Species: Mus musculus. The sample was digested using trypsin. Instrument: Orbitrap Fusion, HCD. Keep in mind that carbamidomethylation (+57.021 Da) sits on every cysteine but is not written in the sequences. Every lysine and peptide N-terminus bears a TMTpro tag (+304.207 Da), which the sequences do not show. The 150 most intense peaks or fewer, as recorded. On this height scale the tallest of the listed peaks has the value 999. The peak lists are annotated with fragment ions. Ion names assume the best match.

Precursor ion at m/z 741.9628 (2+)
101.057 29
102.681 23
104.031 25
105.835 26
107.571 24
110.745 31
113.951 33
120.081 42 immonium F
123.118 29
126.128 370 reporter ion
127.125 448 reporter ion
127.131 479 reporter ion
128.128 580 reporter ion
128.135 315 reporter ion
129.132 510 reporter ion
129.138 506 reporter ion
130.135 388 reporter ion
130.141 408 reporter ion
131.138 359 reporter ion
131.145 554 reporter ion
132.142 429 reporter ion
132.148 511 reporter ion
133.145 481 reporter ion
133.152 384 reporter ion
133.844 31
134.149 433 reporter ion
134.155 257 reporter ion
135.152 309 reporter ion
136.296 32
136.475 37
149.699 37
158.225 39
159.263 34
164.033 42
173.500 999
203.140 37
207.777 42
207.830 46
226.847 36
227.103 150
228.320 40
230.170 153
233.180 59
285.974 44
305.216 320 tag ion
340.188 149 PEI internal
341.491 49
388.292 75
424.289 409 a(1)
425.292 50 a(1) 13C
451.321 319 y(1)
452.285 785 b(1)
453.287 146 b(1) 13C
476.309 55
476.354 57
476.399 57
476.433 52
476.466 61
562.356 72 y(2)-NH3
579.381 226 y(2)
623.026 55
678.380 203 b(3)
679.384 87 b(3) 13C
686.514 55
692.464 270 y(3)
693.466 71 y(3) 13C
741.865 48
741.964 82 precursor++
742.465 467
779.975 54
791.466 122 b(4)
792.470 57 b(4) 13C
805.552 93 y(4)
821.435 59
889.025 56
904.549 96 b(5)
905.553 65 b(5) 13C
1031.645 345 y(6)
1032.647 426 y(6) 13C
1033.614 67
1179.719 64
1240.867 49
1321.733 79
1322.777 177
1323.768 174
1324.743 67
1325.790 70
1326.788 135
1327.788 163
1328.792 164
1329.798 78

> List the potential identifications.
* FPEILQK (0.99)

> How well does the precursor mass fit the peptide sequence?
Referenced to the computed m/z of 741.9624, the error is +0.5 ppm.

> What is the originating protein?
Arginine--tRNA ligase, cytoplasmic (Rars1, Q9D0I9), residues 581 to 587.